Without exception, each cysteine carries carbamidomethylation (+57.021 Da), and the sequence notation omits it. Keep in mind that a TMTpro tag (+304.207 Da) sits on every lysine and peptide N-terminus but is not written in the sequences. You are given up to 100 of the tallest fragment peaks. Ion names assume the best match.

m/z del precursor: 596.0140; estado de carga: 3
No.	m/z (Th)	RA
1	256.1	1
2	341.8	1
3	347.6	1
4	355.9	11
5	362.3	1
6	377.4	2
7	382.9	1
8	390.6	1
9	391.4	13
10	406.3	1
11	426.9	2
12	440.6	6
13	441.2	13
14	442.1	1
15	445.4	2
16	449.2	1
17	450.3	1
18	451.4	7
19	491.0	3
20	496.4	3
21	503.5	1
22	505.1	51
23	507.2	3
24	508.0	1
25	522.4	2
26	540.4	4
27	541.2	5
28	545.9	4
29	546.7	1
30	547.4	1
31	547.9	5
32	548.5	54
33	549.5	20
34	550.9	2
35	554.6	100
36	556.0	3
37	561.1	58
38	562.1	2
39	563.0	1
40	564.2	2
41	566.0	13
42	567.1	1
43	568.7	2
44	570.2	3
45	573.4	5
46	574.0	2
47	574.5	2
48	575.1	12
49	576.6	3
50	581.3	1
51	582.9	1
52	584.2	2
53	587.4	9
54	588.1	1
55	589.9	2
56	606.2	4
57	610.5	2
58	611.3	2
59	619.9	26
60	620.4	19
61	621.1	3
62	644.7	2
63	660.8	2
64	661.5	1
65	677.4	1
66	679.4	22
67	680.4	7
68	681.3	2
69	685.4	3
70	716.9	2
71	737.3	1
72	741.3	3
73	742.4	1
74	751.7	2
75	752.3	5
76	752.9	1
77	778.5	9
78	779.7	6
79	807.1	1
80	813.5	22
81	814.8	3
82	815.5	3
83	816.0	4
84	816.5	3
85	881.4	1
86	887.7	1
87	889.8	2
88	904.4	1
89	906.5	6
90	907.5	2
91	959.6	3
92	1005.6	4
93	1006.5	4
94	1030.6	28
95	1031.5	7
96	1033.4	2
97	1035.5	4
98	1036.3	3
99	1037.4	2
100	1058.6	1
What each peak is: {"355.9": "b4(2+)", "391.4": "b5(2+)", "441.2": "b2-H2O or b6(2+)", "451.4": "y1", "505.1": "b7(2+)", "548.5": "y2", "549.5": "y2+i", "554.6": "b8(2+)", "573.4": "b3", "619.9": "b9(2+)", "679.4": "y3", "680.4": "y3+i", "778.5": "y4", "906.5": "y5", "907.5": "y5+i", "1005.6": "y6"}
Peptide call: GPNHAVQVMPK (confidence 0.99)
Precursor error: -0.8 ppm
Explained intensity: 51%
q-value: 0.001
Residues the ladder does not order: G1-N3

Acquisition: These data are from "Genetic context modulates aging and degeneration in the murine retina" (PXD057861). Source species: Mus musculus. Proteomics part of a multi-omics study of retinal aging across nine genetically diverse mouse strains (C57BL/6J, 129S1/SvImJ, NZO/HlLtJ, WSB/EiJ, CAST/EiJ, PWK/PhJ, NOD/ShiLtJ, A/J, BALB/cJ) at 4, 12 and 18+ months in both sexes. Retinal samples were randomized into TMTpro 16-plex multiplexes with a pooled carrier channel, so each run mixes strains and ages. The sample was digested using trypsin. Note that the data were acquired on Orbitrap Eclipse with CID fragmentation. Fragment m/z values are accurate only to about 0.5.